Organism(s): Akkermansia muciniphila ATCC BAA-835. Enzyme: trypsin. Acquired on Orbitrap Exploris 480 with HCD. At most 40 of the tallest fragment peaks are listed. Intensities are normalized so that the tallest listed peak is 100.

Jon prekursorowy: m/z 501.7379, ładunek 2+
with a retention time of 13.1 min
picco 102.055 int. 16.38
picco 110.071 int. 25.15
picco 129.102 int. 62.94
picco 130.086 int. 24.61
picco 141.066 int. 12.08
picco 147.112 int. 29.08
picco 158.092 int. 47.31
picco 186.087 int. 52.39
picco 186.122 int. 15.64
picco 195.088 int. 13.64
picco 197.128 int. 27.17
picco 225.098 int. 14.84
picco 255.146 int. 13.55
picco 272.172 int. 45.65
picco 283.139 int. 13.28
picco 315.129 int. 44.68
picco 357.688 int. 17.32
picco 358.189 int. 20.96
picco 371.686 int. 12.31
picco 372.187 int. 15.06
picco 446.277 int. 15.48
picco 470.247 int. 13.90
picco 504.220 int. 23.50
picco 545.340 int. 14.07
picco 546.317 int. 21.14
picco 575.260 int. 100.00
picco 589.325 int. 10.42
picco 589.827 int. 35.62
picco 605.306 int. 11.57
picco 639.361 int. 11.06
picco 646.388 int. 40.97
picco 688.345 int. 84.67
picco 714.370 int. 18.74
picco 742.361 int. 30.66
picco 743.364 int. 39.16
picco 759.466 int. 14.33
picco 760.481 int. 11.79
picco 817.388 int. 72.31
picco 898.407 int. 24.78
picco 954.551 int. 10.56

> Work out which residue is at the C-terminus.
Arginine, symbol R.

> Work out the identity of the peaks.
102.06 -> imm E | 158.09 -> a2+ | 186.09 -> b2+ | 255.15 -> y2-NH3+ | 272.17 -> y2+ | 315.13 -> b3+ | 504.22 -> y4+ | 575.26 -> y5+ | 688.35 -> y6+ | 817.39 -> y7+

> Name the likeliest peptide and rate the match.
NAEIACEPR
Confidence: very strong